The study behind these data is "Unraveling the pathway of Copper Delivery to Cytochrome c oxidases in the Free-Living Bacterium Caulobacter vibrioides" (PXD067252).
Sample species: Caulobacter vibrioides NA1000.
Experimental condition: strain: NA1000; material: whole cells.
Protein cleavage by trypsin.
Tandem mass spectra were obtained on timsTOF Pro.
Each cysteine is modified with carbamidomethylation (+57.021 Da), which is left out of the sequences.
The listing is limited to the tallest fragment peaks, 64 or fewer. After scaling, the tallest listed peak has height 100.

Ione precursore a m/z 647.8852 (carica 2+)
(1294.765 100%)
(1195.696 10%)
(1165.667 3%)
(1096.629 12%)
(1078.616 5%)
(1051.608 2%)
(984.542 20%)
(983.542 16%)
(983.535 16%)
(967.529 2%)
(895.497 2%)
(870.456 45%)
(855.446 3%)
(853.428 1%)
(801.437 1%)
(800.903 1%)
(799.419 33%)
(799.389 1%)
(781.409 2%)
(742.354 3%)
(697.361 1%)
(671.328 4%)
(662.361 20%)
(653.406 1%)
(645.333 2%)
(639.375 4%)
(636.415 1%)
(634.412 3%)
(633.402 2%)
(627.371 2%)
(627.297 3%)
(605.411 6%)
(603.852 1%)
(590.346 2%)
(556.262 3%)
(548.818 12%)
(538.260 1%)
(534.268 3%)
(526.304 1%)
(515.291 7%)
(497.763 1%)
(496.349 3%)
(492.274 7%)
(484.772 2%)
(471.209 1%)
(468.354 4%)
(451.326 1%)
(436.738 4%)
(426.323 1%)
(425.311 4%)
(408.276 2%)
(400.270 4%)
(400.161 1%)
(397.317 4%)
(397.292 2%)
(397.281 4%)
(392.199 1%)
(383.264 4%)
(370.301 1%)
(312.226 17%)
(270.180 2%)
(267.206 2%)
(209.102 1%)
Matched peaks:
ion	m/z
y3 +RPK	400.27
y4 +D	515.29
y5 +F	662.36
y6 +H	799.42
y7 +A	870.46
y8 +L	983.54
y8^2	492.27
y9 +L	1096.63
y9^2	548.82
y10 +V	1195.70
b3 +VVL	312.23
b4 +L	425.31
b5 +A	496.35
b6 +H	633.40
b8 +FD	895.50
b9 +R	1051.61
b9^2	526.30
y5-NH3	645.33
y6-H2O	781.41
y7-NH3	853.43
y9-H2O	1078.62
a4	397.32
a5	468.35
a6	605.41
p-NH3^2	639.38
p	1294.77
internal AH	209.10
internal VLLA	397.28
internal HFD	400.16
internal HFDR	556.26
Top hit: VVLLAHFDRPK
Posterior probability: 99%
Molecular formula: C61H99N17O14
Calculated monoisotopic mass: 1293.7557 Da
Share of listed intensity explained: 78%
Backbone bonds with an ion: 9 of 10
Protein's organism: Caulobacter vibrioides
Observed mass: 1293.756 Da
Stretches of unproven order: P10-K11